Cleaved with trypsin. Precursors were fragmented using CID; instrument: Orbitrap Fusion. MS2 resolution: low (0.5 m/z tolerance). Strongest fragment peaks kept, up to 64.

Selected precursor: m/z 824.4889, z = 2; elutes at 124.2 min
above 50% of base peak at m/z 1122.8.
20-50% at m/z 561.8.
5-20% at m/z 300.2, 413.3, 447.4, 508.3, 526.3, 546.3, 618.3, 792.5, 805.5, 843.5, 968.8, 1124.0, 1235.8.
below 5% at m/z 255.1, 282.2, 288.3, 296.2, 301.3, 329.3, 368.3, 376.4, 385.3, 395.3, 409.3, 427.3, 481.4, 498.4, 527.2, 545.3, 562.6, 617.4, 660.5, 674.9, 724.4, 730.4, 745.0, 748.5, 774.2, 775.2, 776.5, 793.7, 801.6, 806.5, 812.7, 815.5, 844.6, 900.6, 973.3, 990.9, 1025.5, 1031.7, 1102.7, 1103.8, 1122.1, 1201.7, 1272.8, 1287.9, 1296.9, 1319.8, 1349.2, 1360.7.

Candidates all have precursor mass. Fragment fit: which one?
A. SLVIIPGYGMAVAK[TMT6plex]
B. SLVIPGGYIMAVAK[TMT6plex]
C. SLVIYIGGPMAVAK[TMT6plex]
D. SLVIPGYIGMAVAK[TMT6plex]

Answer: A
Series b and y, matched ions: 24 for A, 17 for B, 17 for C and 20 for D.

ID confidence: high
Fragment ions:
376.4  y1
447.4  y2
546.3  y3
617.4  y4
748.5  y5
805.5  y6
1025.5  y8
1122.8  y9
561.8  y9++
1235.8  y10
618.3  y10++
674.9  y11++
724.4  y12++
300.2  b3
413.3  b4
526.3  b5
843.5  b8
900.6  b9
1031.7  b10
1102.7  b11
1201.7  b12
1272.8  b13
395.3  b4-H2O
508.3  b5-H2O
385.3  a4
498.4  a5
527.2  b5 13C
806.5  y6 13C
844.6  b8 13C
1103.8  b11 13C